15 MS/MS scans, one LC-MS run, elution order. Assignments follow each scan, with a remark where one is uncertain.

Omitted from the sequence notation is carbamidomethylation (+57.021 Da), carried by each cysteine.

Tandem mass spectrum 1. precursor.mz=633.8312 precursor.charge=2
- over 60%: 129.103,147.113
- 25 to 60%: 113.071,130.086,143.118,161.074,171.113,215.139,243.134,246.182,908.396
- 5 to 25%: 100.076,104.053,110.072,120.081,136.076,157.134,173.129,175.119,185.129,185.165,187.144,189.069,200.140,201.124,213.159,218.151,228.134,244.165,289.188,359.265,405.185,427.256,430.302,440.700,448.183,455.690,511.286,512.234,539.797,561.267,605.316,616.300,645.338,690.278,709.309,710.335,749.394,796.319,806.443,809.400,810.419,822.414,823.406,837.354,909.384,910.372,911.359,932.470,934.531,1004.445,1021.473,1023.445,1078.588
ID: GMGSKDNFALVK (high, 99%)
Fragment matches:
104.053 Imm-M
120.081 Imm-F
129.103 y1-H2O
130.086 y1-NH3
147.113 y1
161.074 a2
189.069 b2
246.182 y2
359.265 y3
430.302 y4
448.183 internal DNFA
511.286 y9 2+
539.797 y10 2+
605.316 y11 2+
690.278 b7
806.443 y7
837.354 b8
908.396 b9
934.531 y8
1004.445 b10-NH3
1021.473 b10
1078.588 y10

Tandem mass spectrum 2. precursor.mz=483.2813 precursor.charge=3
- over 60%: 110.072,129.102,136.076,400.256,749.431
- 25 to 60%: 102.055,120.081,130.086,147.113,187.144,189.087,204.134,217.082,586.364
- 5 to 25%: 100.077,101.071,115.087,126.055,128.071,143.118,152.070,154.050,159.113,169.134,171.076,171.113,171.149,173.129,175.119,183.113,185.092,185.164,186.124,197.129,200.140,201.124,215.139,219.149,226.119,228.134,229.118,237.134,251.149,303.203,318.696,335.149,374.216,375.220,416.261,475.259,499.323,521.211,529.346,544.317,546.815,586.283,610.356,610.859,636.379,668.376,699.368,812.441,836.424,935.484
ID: not identified

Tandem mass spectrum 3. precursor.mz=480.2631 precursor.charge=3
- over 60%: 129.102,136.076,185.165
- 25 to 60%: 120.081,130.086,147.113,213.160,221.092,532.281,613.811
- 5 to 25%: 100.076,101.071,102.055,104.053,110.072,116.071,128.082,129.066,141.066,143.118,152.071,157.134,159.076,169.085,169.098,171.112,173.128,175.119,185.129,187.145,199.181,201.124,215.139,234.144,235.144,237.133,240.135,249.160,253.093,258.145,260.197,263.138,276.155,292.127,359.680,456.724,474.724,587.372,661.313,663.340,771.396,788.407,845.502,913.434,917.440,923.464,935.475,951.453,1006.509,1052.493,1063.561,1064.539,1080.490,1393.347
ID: IVYGAFNRIEEK (fairly high, 90%)
Fragment matches:
101.071 internal GA-CO
102.055 Imm-E
120.081 Imm-F
129.066 internal GA
129.102 y1-H2O
130.086 y1-NH3
136.076 Imm-Y
147.113 y1
185.165 a2
213.160 b2
221.092 internal YG
235.144 internal VY-CO
258.145 y2-H2O
263.138 internal VY
276.155 y2
292.127 internal YGA
532.281 y9 2+
613.811 y10 2+
663.340 y11 2+
771.396 y6-NH3
1063.561 y9

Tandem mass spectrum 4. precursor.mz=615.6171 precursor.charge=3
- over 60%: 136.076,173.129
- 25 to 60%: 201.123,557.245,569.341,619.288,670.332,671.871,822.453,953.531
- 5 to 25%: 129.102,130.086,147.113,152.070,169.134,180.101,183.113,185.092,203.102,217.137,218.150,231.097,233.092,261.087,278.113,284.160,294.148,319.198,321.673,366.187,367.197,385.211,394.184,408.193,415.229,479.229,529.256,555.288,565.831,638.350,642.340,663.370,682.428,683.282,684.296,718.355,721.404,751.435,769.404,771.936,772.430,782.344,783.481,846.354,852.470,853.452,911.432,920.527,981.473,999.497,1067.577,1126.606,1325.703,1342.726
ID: ANAHYIVTEYGM[Oxidation]ANM[Oxidation]K (high, 99%)
Fragment matches:
129.102 y1-H2O
130.086 y1-NH3
136.076 Imm-Y
147.113 y1
294.148 y2
366.187 a4
385.211 b7 2+
394.184 b4
408.193 y3
415.229 y4-CH4SO
479.229 y4
529.256 a5
557.245 b5
619.288 y6-CH4SO
642.340 a6
670.332 b6
683.282 y6
769.404 b7
846.354 y7
981.473 b9-H2O
999.497 b9

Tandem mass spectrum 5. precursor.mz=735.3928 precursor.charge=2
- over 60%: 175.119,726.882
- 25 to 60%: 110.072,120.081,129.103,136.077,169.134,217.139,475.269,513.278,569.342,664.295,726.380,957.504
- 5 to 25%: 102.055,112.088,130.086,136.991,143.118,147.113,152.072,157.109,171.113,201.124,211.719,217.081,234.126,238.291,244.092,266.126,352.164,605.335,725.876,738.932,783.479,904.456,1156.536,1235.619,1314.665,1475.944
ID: none found

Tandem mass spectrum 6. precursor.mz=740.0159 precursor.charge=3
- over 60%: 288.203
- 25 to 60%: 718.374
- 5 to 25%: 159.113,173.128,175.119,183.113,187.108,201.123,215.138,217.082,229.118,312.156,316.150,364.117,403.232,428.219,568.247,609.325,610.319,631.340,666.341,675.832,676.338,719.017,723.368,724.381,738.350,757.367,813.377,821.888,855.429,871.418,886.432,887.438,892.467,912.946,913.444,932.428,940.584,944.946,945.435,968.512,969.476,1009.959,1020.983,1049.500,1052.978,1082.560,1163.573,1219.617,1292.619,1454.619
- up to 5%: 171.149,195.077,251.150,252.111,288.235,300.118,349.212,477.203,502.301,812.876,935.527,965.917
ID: ISEM[Oxidation]VEYMHNLHSEVDIR (high, 99%)
Fragment matches:
173.128 a2
175.119 y1
183.113 b2-H2O
201.123 b2
217.082 internal SE
229.118 internal VE
251.150 internal LH
252.111 internal HN
288.203 y2
312.156 b3-H2O
316.150 internal SEV
364.117 internal SEM[Oxidation]
403.232 y3
428.219 y7 2+
477.203 b4
502.301 y4
610.319 y10 2+
631.340 y5
675.832 y11 2+
676.338 y11 2+ M+1
718.374 y6
757.367 y12 2+
812.876 y13-H2O 2+
813.377 y13-NH3 2+
821.888 y13 2+
855.429 y7
871.418 y14 2+
944.946 y15 2+
965.917 b16 2+
968.512 y8
1020.983 y17-CH4SO 2+
1052.978 y17 2+
1082.560 y9
1219.617 y10

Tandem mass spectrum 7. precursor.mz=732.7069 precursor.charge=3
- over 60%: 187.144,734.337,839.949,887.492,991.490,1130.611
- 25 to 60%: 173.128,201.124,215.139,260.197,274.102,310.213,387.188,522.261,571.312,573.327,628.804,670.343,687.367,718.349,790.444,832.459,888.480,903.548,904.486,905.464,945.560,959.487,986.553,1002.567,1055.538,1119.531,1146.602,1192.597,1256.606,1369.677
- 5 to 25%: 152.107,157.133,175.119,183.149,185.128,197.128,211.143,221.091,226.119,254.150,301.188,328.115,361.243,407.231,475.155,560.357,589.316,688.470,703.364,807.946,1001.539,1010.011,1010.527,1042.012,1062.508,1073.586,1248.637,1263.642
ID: LTGDMPLVLHGGTGIPDDM[Oxidation]IK (high, 99%)
Fragment matches:
187.144 a2
197.128 b2-H2O
215.139 b2
254.150 b3-H2O
260.197 y2
274.102 internal TGD
310.213 internal PLV
328.115 internal PDD
387.188 b4
407.231 y3
522.261 y4
560.357 internal PLVLH
628.804 y12 2+
670.343 y6-CH4SO
734.337 y6
807.946 y16-CH4SO 2+
839.949 y16 2+
905.464 y17 2+
959.487 y19-CH4SO 2+
991.490 y19 2+
1010.011 y20-CH4SO 2+
1042.012 y20 2+
1055.538 y11-CH4SO
1062.508 y10
1119.531 y11
1192.597 y12-CH4SO
1256.606 y12
1369.677 y13

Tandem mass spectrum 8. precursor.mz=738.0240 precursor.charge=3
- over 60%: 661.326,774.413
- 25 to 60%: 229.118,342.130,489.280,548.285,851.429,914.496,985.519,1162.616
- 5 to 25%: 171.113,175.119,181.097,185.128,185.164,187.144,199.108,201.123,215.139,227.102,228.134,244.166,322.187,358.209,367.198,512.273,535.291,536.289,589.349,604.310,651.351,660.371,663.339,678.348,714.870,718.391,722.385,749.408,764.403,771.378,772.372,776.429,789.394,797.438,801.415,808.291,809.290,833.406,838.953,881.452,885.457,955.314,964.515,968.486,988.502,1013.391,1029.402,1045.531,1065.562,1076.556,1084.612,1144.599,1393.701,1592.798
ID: QM[Oxidation]FGAEGYEVVAINDLTNPK (fairly high, 90%)
Fragment matches:
244.166 y2
358.209 y3
801.415 y7
914.496 y8
1029.402 b9
1084.612 y10

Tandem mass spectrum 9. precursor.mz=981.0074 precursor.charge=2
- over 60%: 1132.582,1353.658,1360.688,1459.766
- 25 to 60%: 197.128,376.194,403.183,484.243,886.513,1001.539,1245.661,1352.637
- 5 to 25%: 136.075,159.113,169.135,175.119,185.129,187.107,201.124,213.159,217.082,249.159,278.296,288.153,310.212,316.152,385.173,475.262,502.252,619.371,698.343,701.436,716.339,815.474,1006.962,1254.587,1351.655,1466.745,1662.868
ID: SVTDVVDIMDANILVSGGR (high, 99%)
Fragment matches:
159.113 a2
175.119 y1
187.107 b2
201.124 internal VT
213.159 internal LV
217.082 internal TD
288.153 b3
316.152 internal VTD
376.194 y4
385.173 b4-H2O
403.183 b4
475.262 y5
484.243 b5-H2O
502.252 b5
698.343 b7-H2O
701.436 y7
716.339 b7
815.474 y8
886.513 y9
1001.539 y10
1132.582 y11
1245.661 y12
1360.688 y13
1459.766 y14

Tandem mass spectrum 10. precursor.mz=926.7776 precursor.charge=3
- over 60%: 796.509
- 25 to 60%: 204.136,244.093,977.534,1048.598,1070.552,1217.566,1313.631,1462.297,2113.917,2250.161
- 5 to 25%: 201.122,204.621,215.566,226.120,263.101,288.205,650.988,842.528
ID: no reliable match

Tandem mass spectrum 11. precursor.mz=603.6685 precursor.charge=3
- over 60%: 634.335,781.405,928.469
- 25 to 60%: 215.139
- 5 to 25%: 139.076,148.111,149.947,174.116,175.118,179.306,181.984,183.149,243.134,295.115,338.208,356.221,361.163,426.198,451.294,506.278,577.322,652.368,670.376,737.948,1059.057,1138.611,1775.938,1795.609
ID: no reliable match

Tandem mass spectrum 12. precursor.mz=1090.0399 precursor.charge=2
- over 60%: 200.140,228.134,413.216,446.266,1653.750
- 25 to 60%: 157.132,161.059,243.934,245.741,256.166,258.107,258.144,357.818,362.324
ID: NLNAIDEQMADELIYAVEK (low, 60%)
Fragment matches:
200.140 a2
228.134 b2
258.107 internal EQ
258.144 y2-H2O
413.216 b4
446.266 y4
1653.750 y14

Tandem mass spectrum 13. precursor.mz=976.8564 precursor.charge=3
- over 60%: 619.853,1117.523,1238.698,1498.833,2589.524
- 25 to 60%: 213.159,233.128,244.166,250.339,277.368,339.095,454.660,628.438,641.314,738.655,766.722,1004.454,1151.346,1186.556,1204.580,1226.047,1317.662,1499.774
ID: VITPPETTM[Oxidation]SMIIPYPTLEEAIAAVPK (very low, 35%); alternatively VITPPETTMSM[Oxidation]IIPYPTLEEAIAAVPK (very low, 25%)
The peaks do not settle the modification site.
Fragment matches under the best match:
213.159 b2
244.166 y2
619.853 y12 2+
641.314 internal PTLEEA
1186.556 b11-H2O
1204.580 b11
1238.698 y12
1317.662 b12
1498.833 y14

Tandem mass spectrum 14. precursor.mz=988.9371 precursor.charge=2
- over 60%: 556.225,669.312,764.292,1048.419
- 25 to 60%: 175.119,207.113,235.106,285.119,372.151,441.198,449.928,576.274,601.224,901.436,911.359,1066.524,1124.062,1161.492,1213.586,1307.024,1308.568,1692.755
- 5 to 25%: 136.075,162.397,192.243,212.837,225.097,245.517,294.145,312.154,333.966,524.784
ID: [Gln->pyro-Glu]-QSLEDLFLHFYGGDSHE (high, 99%)
Fragment matches:
136.075 Imm-Y
225.097 internal SH
285.119 y2
294.145 b3-H2O
312.154 b3
372.151 y3
441.198 b4
556.225 b5
601.224 y6
669.312 b6
764.292 y7
911.359 y8
1048.419 y9
1066.524 b9
1161.492 y10
1213.586 b10
1308.568 y11
1692.755 b15

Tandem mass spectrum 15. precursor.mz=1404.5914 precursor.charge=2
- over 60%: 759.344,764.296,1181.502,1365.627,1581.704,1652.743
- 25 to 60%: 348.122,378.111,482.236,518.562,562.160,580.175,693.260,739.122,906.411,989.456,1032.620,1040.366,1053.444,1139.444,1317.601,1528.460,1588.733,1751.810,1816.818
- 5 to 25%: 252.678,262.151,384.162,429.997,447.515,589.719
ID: CYASDIAM[Oxidation]EVASEAIQM[Oxidation]FGGYGYSR (fairly high, 90%)
Fragment matches:
262.151 y2
348.122 internal AM[Oxidation]E
482.236 y4
759.344 y7
906.411 y8
1053.444 y9
1181.502 y10
1365.627 y12
1581.704 y14
1588.733 y15-CH4SO
1652.743 y15
1751.810 y16

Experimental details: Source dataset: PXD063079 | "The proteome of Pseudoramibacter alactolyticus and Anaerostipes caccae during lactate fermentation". The study's record names Anaerostipes caccae and Pseudoramibacter alactolyticus. The sample: material: cells; time: mid-exponential phase. Protease for the digest: trypsin. Instrument: Q Exactive (fragmentation by HCD).